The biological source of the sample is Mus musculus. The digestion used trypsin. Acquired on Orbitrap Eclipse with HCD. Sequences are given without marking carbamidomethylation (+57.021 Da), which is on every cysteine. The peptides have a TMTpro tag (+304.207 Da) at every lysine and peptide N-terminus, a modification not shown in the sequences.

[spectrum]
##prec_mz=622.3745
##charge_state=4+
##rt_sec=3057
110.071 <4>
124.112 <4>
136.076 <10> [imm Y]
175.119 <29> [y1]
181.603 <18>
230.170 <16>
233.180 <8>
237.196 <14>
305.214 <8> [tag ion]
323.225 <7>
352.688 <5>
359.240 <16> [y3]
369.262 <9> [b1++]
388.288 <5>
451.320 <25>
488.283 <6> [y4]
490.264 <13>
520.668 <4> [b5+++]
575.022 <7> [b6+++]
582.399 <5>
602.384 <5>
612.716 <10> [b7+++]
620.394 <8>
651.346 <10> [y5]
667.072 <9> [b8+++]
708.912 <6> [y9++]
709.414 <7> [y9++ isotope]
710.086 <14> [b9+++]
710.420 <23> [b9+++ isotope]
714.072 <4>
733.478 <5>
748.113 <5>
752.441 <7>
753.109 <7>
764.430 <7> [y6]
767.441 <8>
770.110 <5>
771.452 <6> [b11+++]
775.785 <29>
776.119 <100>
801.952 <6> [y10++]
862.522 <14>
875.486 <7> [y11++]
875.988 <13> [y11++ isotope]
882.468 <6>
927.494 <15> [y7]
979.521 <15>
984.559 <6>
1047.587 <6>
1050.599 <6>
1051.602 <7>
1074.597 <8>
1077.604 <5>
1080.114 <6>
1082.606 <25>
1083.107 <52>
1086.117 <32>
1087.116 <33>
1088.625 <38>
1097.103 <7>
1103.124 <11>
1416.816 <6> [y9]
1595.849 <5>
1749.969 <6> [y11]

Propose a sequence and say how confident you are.
KFWGKYLYEIAR
Match confidence: 99%

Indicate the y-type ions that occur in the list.
y1, y3, y4, y5, y6, y7, y9, y10 and y11.

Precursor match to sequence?
The m/z should be 622.3740 in theory, so the error is +0.9 ppm.